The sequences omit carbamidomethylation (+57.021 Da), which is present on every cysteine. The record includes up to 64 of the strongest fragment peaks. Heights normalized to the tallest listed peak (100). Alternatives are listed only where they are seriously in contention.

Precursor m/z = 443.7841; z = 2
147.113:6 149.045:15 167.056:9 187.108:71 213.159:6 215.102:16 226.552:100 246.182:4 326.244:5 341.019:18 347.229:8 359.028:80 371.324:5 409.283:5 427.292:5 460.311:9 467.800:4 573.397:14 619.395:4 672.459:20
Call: DVVILTVK (high)
Mods: none
Formula: C41H75N9O12
Matched intensity: 39%
Bond coverage: 6 of 7
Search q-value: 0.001
Stretches of unproven order: D1-V2
Peak assignments: 147.113 is y1+ | 187.108 is a2+ | 215.102 is b2+ | 246.182 is y2+ | 326.244 is int(VIL) | 347.229 is y3+ | 427.292 is int(VILT) | 460.311 is y4+ | 573.397 is y5+ | 672.459 is y6+

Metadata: The sample was sourced from Fervidobacterium changbaicum. Recorded for this sample: strain: CBS-1; genome: CP026721. The digest was prepared with trypsin. Which instrument? Orbitrap Exploris 480.